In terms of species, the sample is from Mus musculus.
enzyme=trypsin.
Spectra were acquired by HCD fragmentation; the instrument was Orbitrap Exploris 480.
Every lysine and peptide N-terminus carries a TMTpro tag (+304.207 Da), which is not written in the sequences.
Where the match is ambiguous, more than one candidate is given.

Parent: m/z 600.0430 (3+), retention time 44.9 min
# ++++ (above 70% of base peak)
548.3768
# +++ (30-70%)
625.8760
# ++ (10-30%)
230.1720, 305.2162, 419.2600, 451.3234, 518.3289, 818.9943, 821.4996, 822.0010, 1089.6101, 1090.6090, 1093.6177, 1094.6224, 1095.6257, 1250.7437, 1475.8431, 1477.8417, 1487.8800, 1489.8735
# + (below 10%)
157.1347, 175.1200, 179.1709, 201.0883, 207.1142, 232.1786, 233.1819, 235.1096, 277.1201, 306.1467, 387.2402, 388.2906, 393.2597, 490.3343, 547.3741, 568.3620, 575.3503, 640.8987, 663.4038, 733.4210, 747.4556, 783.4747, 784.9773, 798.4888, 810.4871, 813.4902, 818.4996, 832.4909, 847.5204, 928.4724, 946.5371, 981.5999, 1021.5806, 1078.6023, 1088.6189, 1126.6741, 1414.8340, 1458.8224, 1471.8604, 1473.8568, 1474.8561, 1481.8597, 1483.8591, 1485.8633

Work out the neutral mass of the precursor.
1797.107 Da; that is (m/z − 1.00728) times 3.

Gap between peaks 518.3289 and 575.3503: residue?
A residue mass of 57.0215, that of glycine (G), matches the observed gap of 57.0214.

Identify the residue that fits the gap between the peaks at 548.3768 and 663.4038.
Gap 115.0270: aspartate (D), residue mass 115.0269.

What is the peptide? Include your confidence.
NVGKQDPK (almost certain)

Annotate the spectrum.
305.22 (intact tag), 419.26 (b1), 451.32 (y1), 490.33 (a2), 518.33 (b2), 548.38 (y2), 568.36 (b5++), 575.35 (b3), 625.88 (b6++), 640.90 (y6++), 663.40 (y3), 733.42 (GKQD internal), 1250.74 (b6)

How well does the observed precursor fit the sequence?
Theoretical m/z 600.0383; mass error +7.9 ppm.

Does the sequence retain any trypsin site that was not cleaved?
Count: 1. Location: after K4.

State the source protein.
26S proteasome non-ATPase regulatory subunit 14 (Psmd14, O35593), residues 274 to 281.